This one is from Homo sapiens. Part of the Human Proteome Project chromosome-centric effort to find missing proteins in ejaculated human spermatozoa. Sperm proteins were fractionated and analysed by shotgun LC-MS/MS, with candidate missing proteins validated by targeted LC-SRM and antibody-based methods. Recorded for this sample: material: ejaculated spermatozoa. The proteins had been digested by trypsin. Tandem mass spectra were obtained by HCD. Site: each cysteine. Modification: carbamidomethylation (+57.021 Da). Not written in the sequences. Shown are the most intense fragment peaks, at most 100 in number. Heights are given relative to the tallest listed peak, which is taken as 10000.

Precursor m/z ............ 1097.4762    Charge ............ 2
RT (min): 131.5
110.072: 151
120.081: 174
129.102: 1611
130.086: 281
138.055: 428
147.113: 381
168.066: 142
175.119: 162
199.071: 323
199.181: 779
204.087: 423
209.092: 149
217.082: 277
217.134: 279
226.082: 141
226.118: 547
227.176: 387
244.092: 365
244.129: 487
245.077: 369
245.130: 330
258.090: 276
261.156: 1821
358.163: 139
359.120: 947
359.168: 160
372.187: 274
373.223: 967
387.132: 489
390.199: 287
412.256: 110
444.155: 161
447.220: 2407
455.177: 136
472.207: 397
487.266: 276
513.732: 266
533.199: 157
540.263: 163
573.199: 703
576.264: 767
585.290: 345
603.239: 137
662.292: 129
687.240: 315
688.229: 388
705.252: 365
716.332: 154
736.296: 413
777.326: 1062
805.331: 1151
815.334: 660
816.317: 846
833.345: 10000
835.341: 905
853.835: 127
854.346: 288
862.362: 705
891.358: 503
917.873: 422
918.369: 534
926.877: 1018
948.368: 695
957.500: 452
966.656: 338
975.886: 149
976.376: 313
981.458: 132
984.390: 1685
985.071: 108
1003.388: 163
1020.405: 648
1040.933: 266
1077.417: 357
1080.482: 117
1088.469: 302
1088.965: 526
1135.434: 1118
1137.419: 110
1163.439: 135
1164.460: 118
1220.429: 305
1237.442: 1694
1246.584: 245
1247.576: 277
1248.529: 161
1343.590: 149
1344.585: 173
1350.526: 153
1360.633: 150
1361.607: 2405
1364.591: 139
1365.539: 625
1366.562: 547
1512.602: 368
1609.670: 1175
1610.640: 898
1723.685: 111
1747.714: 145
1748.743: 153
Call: LLN(deam)ENPFKCEDPCEGENK
Probability correct: 0.99
Could also be: none
Modifications: deamidation on N3
Chemical formula: C91H140N24O35S2
Backbone bonds with an ion: 17 of 17
Source protein: A-kinase anchor protein 4 (AKAP4, Q5JQC9)
Taxon: Homo sapiens
Order not shown by the fragments: none
Annotation:
120.081 → imm(F)
129.102 → y1-H2O
130.086 → y1-NH3
147.113 → y1
199.181 → a2
217.082 → N(deam)E-CO internal
217.134 → PF-CO internal
226.082 → EN-H2O internal
227.176 → b2
244.092 → EN internal
244.129 → y2-NH3
245.077 → N(deam)E internal
245.130 → PF internal
258.090 → PC internal
261.156 → y2
358.163 → LN(deam)E internal
359.120 → N(deam)EN internal
359.168 → NPF internal
372.187 → y3-H2O
373.223 → PFK internal
387.132 → PCE internal
390.199 → y3
444.155 → PCEG internal
447.220 → y4
472.207 → LN(deam)EN internal
487.266 → NPFK internal
533.199 → KCED internal
573.199 → PCEGE internal
576.264 → y5
585.290 → b5
662.292 → PFKCE internal
687.240 → PCEGEN internal
736.296 → y6
777.326 → PFKCED internal
805.331 → y13²⁺
815.334 → y7-H2O
816.317 → y7-NH3
833.345 → y7
853.835 → y14-NH3²⁺
862.362 → y14²⁺
917.873 → y15-H2O²⁺
918.369 → y15-NH3²⁺
926.877 → y15²⁺
948.368 → y8
957.500 → b8
975.886 → y16-NH3²⁺
984.390 → y16²⁺
1040.933 → y17²⁺
1077.417 → y9
1088.469 → precursor-H2O²⁺
1088.965 → precursor-NH3²⁺
1220.429 → y10-NH3
1237.442 → y10
1246.584 → b10
1343.590 → b11-H2O
1344.585 → b11-NH3
1361.607 → b11
1365.539 → y11
1512.602 → y12
1609.670 → y13
1723.685 → y14
1747.714 → b14